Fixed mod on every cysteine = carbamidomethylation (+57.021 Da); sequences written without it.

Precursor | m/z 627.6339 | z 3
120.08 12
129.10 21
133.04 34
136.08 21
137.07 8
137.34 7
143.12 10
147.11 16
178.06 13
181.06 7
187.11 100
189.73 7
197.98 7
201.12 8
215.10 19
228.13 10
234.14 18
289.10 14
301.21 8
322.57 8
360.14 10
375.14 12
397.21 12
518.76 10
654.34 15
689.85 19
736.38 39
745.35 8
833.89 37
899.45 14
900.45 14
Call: DVCQAAVTHYPEIYSK
Estimated confidence: 99%
Lower-ranked matches: none
Mass error: +1.3 ppm; Intensity explained: 79%; Cleavages seen: 10 of 15; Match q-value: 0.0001; Observed mass: 1879.880 Da; Order taken from the database: D1-V2, A6-T8, P11-I13
Explained peaks: y1-H2O (129.10), Imm-C(cam) (133.04), Imm-Y (136.08), y1 (147.11), a2 (187.11), internal VT (201.12), b2 (215.10), y2 (234.14), internal CQ (289.10), b3 (375.14), y3 (397.21), y8++ (518.76), y11++ (654.34), y12++ (689.85), y6 (736.38), y14++ (833.89), y7 (899.45), y7 13C (900.45)

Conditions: Sample origin: Caenorhabditis elegans. Sample conditions: material: embryos; treatment: heat stress (26 °C); extract: GFP-Trap immunoprecipitation. Proteins were digested with trypsin. MS2 spectra: HCD, acquired on Orbitrap Exploris 480.